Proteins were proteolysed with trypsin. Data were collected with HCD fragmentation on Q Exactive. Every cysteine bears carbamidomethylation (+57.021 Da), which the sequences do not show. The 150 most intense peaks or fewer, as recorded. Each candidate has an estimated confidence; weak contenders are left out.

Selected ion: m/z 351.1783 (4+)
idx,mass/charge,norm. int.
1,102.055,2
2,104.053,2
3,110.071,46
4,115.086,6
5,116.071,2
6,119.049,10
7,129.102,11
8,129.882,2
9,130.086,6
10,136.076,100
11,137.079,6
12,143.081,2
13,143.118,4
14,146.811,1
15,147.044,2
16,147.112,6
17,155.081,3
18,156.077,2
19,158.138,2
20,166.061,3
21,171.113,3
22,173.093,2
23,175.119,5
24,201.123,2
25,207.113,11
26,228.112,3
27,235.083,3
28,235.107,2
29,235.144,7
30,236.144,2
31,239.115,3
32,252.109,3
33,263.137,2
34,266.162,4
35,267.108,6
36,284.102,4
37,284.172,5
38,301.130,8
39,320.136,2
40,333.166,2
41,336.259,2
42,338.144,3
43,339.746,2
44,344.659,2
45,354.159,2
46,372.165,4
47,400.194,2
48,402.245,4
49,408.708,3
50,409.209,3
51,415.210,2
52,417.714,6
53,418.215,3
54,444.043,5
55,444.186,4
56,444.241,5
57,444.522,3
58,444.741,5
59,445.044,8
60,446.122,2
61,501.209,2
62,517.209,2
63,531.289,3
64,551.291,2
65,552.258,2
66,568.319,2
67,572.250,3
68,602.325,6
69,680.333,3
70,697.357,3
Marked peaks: 147.112 y1, 284.172 y2, 568.319 y5, 697.357 y6, 417.714 y7++, 333.166 y8+++, 263.137 b2, 129.102 y1-H2O, 130.086 y1-NH3, 266.162 y2-H2O, 551.291 y5-NH3, 680.333 y6-NH3, 408.708 y7-H2O++, 235.144 a2, 115.086 internal AA-CO, 143.081 internal AA, 143.118 internal AV-CO, 171.113 internal AV, 207.113 internal YA-CO, 235.107 internal YA, 239.115 internal HE-CO, 252.109 internal NH, 267.108 internal HE, 301.130 internal YH, 320.136 internal HEA-H2O, 338.144 internal HEA, 372.165 internal AYH, 501.209 internal AYHE, 102.055 Imm-E, 110.071 Imm-H, 136.076 Imm-Y, 137.079 Imm-Y 13C, 409.209 y7-H2O++ 13C, 418.215 y7++ 13C
Possible sequences: {"VYAAYHEAVNHK": "secure, 99%"}
Calculated monoisotopic mass: 1400.6837 Da
Precursor error: +0.3 ppm
Matched intensity: 71%